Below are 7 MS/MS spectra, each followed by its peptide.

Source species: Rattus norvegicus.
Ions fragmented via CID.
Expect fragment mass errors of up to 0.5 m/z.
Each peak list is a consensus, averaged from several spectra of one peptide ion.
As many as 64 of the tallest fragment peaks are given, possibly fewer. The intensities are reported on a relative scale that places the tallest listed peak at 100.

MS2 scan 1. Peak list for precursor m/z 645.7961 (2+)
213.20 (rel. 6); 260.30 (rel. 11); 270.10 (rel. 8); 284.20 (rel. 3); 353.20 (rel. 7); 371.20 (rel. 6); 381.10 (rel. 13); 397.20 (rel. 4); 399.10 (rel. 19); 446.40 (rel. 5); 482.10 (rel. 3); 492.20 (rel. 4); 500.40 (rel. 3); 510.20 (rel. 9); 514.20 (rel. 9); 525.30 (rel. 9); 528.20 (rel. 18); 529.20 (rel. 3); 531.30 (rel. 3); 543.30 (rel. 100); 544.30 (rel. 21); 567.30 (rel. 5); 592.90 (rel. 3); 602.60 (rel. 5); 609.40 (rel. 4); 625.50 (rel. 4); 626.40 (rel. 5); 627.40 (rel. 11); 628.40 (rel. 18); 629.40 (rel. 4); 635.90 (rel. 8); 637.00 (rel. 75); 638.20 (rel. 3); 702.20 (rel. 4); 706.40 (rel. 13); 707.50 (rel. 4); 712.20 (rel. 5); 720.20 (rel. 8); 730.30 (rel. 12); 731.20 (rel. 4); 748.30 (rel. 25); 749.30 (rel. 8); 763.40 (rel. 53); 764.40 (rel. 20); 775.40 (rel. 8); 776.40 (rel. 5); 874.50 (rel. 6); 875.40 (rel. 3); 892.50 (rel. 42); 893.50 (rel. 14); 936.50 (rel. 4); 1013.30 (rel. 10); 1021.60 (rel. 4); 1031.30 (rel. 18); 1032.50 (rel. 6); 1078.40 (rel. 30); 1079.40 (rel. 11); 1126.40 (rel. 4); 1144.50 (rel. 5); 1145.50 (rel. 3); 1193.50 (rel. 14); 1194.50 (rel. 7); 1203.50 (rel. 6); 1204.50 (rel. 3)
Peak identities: 543.30 is y5; 637.00 is parent-H2O(2+); 763.40 is y7; 892.50 is y8; 1078.40 is y10; 748.30 is b7; 544.30 is y5 13C; 764.40 is y7 13C; 399.10 is b4; 1031.30 is b10; 528.20 is b5; 893.50 is y8 13C; 1193.50 is y11; 706.40 is y6; 381.10 is b4-H2O; 730.30 is b7-H2O; 1079.40 is y10 13C; 260.30 is y2; 1013.30 is b10-H2O; 525.30 is y5-H2O; 510.20 is b5-H2O; 749.30 is b7 13C; 270.10 is b3; 1194.50 is y11 13C; 213.20 is b2; 1032.50 is b10 13C; 567.30 is b6-H2O; 446.40 is y4; 1144.50 is b11; 731.20 is b7-H2O 13C; 1021.60 is y9; 707.50 is y6 13C; 1126.40 is b11-H2O; 529.20 is b5 13C; 1145.50 is b11 13C
Peptide: PDGEEGYPGELK
Probability correct: 0.99
PTMs: none
Chemical formula: C56H83N13O22
Intensity explained: 79%
Source protein: Galactose mutarotase (Galm, Q66HG4)
Residues: 134-145

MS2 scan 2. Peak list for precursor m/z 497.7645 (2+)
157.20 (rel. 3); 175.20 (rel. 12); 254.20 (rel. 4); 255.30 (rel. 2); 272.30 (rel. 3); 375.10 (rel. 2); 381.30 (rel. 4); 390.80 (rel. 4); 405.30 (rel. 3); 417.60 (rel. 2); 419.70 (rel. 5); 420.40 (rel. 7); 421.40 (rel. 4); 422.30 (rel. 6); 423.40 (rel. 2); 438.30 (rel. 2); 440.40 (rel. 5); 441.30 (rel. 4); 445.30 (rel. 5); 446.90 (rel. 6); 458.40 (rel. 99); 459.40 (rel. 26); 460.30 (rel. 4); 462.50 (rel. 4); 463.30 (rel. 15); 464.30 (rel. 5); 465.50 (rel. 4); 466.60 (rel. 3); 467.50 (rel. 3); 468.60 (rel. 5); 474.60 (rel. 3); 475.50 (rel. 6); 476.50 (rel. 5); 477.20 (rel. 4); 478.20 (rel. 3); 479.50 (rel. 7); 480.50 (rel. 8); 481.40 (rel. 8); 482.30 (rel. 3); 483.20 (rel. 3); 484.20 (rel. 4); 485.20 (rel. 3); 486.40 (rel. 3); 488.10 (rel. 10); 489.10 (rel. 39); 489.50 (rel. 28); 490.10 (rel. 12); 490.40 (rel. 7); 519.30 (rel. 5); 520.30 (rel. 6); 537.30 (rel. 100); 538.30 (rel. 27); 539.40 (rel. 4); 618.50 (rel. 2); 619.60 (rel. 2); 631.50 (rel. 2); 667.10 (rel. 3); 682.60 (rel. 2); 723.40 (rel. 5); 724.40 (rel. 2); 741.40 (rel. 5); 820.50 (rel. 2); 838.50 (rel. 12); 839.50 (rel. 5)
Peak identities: 537.30 is b5; 458.40 is y3; 489.10 is parent-H2O(2+); 538.30 is b5 13C; 459.40 is y3 13C; 175.20 is y1; 838.50 is y7; 520.30 is b5-NH3; 422.30 is b4; 839.50 is y7 13C; 741.40 is y6; 519.30 is b5-H2O; 157.20 is y1-H2O; 405.30 is b4-NH3; 272.30 is y2
Peptide: RPPADWPR
Probability correct: 0.99
PTMs: none
Chemical formula: C45H67N15O11
Intensity explained: 59%
Source protein: ATP-binding cassette sub-family C member 2 (Abcc2, Q63120)
Residues: 1285-1292

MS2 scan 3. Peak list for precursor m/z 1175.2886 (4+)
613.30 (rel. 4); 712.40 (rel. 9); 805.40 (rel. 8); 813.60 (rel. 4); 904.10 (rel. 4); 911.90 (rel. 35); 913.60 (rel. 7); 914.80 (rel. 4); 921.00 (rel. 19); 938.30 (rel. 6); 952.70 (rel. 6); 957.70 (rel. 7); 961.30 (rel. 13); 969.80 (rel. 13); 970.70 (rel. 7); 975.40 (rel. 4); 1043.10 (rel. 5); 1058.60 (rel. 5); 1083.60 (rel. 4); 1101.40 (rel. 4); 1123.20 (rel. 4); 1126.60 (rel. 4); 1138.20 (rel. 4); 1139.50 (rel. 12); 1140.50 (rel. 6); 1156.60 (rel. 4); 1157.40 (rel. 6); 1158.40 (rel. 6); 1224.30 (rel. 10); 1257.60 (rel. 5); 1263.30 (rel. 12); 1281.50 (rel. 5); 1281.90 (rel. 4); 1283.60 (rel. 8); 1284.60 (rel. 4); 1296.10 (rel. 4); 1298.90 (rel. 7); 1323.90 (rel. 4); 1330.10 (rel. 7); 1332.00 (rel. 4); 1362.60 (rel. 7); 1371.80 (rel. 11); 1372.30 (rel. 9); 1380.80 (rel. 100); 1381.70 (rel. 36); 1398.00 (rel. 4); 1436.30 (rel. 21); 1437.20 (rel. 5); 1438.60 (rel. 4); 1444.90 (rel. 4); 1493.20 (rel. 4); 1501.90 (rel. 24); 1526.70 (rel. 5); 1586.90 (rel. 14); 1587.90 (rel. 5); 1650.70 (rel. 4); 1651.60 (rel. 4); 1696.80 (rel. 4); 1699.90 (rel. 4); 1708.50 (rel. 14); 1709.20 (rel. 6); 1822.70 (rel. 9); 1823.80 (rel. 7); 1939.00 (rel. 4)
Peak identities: 1380.80 is y23(2+); 911.90 is y15(2+); 1501.90 is y25(2+); 921.00 is y23(3+); 1708.50 is y29(2+); 1586.90 is y27(2+); 1263.30 is y33(3+); 1139.50 is y29(3+); 1371.80 is y23-H2O(2+); 1224.30 is y20(2+); 1372.30 is b25-H2O(2+) or y23-NH3(2+); 712.40 is b6; 1822.70 is y15; 1283.60 is b12; 805.40 is y6; 1362.60 is y11; 1823.80 is y15 13C; 1526.70 is b14; 1257.60 is y10-H2O; 1043.10 is y17(2+); 1281.50 is y21(2+); 1284.60 is b12 13C; 813.60 is b7; 1332.00 is y22(2+); 613.30 is b5; 1444.90 is y24(2+); 1696.80 is b16; 1126.60 is b21(2+); 1939.00 is b18; 975.40 is y8; 1123.20 is y18(2+); 1083.60 is b10
Peptide: VREEVVTVGNTVNEGLNQPTDDSC[Carbamidomethyl]FDPYTVSHYAVGEEWER
Probability correct: 0.99
PTMs: carbamidomethylation on C24
Chemical formula: C202H301N55O73S
Intensity explained: 63%
Source protein: Fibronectin (Fn1, P04937)
Residues: 2273-2313

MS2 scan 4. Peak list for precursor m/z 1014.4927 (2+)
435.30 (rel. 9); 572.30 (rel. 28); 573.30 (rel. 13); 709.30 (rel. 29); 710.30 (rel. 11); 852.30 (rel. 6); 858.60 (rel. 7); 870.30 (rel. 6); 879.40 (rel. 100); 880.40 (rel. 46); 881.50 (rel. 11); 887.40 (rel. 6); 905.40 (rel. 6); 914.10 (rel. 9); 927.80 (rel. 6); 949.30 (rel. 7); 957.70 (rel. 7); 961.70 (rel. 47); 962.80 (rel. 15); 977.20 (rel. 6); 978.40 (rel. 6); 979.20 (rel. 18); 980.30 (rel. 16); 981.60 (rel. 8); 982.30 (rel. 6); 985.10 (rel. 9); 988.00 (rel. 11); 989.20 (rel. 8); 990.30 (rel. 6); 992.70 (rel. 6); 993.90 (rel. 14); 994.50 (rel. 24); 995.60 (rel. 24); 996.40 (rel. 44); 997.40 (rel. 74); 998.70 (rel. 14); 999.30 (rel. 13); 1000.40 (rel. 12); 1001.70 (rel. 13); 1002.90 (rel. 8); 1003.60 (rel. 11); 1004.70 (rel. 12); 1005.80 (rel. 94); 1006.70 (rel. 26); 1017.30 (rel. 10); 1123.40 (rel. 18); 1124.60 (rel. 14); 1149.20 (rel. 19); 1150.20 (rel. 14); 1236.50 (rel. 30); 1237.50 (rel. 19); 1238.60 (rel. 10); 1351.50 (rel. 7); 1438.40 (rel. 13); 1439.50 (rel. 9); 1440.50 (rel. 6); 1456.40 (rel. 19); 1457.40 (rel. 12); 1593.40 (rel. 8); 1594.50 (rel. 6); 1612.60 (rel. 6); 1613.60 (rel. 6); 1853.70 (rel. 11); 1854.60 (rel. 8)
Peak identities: 879.40 is y7; 880.40 is y7 13C; 1236.50 is y10; 709.30 is y5; 572.30 is y4; 994.50 is y8; 1456.40 is b14; 1149.20 is b11; 1237.50 is y10 13C; 1123.40 is y9; 1150.20 is b11 13C; 1124.60 is y9 13C; 1438.40 is y12 or b14-H2O; 573.30 is y4 13C; 1457.40 is b14 13C; 710.30 is y5 13C; 1853.70 is b17; 1017.30 is b10-NH3; 435.30 is y3; 914.10 is y16(2+); 1854.60 is b17 13C; 1593.40 is b15; 1351.50 is y11; 957.70 is y17(2+); 977.20 is y8-NH3; 887.40 is b9-H2O; 1612.60 is y14; 1613.60 is y14 13C; 905.40 is b9
Peptide: NSITSSSDIEDGLHHFLR
Probability correct: 0.99
PTMs: none
Chemical formula: C86H134N26O31
Intensity explained: 46%
Source protein: Popeye domain-containing protein 1 (Popdc1, Q3BCU4)
Residues: 294-311

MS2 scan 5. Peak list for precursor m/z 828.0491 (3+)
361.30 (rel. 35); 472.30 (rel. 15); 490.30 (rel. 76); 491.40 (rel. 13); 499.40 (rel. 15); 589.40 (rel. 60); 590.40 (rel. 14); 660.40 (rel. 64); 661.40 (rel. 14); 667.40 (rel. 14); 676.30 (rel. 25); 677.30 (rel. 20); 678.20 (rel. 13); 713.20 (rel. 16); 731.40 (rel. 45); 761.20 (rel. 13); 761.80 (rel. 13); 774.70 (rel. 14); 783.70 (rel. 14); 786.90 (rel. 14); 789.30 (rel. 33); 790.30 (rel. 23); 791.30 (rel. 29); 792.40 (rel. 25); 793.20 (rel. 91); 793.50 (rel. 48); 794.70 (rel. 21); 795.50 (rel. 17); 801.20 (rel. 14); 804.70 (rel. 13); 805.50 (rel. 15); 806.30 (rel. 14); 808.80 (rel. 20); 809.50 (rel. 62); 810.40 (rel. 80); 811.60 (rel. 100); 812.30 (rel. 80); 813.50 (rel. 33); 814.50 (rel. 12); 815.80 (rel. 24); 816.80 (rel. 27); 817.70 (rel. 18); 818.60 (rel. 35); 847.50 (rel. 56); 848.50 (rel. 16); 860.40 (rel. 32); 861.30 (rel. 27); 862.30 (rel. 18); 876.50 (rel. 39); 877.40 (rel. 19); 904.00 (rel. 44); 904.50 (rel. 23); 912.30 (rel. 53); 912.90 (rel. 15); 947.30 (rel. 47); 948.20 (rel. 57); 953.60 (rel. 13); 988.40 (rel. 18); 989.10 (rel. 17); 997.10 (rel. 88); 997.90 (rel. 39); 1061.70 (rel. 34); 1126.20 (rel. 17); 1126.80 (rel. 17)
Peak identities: 812.30 is b16(2+); 660.40 is b7; 912.30 is y16(2+); 947.30 is y8; 731.40 is y6; 876.50 is b17(2+); 860.40 is y7; 661.40 is b7 13C; 667.40 is y12(2+); 761.80 is y14(2+)
Peptide: TGKDSGNWDTSGSELSEGELEKR
Probability correct: 0.90
PTMs: none
Chemical formula: C101H160N30O43
Intensity explained: 20%

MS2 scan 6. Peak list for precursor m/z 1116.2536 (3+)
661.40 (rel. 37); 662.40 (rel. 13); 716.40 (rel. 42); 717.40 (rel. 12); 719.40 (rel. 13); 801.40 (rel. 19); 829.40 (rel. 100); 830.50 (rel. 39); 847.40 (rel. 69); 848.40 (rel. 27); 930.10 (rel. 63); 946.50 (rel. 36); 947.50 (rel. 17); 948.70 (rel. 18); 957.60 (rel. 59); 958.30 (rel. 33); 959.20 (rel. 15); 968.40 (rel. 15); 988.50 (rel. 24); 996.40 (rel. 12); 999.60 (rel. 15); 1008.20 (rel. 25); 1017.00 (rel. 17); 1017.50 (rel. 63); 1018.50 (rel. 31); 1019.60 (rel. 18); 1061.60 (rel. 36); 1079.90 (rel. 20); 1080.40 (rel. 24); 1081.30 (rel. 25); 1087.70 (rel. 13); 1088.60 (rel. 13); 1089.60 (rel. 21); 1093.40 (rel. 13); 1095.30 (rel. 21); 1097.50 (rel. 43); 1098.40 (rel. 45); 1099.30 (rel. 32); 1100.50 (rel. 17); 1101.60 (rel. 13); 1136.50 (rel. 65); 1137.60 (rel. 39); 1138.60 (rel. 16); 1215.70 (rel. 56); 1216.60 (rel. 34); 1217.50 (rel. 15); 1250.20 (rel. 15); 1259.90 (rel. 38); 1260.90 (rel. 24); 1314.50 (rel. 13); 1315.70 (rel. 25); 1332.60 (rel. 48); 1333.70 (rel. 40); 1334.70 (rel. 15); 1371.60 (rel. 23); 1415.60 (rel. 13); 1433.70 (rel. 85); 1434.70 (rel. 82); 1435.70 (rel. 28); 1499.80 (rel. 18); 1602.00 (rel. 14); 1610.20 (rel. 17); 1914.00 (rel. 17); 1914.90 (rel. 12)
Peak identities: 829.40 is b7; 1433.70 is b13; 1434.70 is b13 13C; 847.40 is y8; 1136.50 is b10; 930.10 is y28(3+); 1017.50 is y10; 957.60 is y20(2+); 1215.70 is y12; 1332.60 is b12; 716.40 is b6; 1333.70 is b12 13C; 830.50 is b7 13C; 1137.60 is b10 13C; 1259.90 is y26(2+); 661.40 is y6; 946.50 is y9; 1216.60 is y12 13C; 1018.50 is y10 13C; 848.40 is y8 13C; 1008.20 is y21(2+) or b20-H2O(2+); 1315.70 is b12-NH3; 988.50 is b19(2+); 1371.60 is y14; 801.40 is a7; 1499.80 is y16; 948.70 is y20-H2O(2+); 1017.00 is b20(2+); 1914.00 is y20; 947.50 is y9 13C; 968.40 is y29(3+); 662.40 is y6 13C; 1314.50 is y13 or b12-H2O; 1415.60 is b13-H2O; 1914.90 is y20 13C
Peptide: Q[Gln->pyro-Glu]GLYDRLPPLPVTPGMEGAGVVVAVGEGVSDRK
Probability correct: 0.90
PTMs: cyclisation to pyroglutamate on Q1
Chemical formula: C148H240N40O46S
Intensity explained: 69%
Source protein: Synaptic vesicle membrane protein VAT-1 homolog (Vat1, Q3MIE4)
Residues: 108-140

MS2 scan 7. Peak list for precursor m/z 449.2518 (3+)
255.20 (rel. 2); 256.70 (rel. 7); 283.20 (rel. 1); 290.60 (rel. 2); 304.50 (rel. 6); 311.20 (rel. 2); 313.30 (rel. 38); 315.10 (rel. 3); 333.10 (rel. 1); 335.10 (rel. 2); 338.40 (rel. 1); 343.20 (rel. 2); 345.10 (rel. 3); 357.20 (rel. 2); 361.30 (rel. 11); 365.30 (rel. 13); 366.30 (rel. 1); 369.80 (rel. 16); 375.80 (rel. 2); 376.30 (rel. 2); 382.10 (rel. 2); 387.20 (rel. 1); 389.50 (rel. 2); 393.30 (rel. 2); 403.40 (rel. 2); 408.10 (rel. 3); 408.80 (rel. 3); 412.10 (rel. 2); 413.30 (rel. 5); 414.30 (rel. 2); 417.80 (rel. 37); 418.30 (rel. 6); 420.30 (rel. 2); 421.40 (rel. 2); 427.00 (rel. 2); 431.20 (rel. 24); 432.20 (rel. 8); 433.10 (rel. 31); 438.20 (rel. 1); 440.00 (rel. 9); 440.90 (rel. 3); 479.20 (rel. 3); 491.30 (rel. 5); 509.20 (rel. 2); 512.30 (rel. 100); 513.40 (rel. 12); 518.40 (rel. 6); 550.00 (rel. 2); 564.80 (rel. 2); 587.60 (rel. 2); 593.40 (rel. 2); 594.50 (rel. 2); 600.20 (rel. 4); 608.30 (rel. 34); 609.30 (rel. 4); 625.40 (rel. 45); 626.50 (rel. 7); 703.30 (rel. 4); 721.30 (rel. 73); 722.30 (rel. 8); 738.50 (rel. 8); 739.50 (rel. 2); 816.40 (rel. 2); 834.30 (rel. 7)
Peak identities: 512.30 is y4; 721.30 is b7; 625.40 is y5; 313.30 is y5(2+); 417.80 is b8(2+); 608.30 is b6; 369.80 is y6(2+); 513.40 is y4 13C; 361.30 is b7(2+); 738.50 is y6; 722.30 is b7 13C; 626.50 is y5 13C; 609.30 is b6 13C; 739.50 is y6 13C
Peptide: SNPVPILIPCHR
Probability correct: 0.85
PTMs: none
Chemical formula: C60H100N18O15S
Intensity explained: 66%
Source protein: Methylated-DNA--protein-cysteine methyltransferase (Mgmt, P24528)
Residues: 140-151